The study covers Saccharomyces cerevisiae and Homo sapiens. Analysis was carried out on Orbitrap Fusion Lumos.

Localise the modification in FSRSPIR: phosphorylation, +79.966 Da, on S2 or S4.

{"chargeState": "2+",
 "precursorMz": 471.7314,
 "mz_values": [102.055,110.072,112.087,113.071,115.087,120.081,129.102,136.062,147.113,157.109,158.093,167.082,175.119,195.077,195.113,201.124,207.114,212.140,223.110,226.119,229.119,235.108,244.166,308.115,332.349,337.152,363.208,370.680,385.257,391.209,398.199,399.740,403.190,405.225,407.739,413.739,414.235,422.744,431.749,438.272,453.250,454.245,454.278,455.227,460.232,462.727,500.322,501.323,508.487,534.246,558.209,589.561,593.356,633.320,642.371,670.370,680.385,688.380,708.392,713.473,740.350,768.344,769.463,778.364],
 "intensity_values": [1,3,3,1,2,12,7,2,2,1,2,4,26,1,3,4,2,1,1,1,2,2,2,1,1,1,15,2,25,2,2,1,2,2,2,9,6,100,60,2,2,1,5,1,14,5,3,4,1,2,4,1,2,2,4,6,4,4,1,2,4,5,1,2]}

The peptide is FSRS(ph)PIR; the site is S4. Localization to S4 is in line with b2 at 235.108 and b3 at 391.209; localization to S2 is not.

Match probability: 99%
Assignments:
* 112.09 = Imm-R-NH3
* 120.08 = Imm-F
* 157.11 = y1-H2O
* 158.09 = y1-NH3
* 175.12 = y1
* 207.11 = a2
* 235.11 = b2
* 385.26 = y3
* 391.21 = b3
* 398.20 = y6++
* 422.74 = parent-H3PO4++
* 454.28 = y4-H3PO4
* 460.23 = b4-H3PO4
* 462.73 = parent-H2O++
* 534.25 = y4-H2O
* 558.21 = b4
* 670.37 = b6-H3PO4
* 740.35 = a6
* 768.34 = b6
* 778.36 = y6-NH3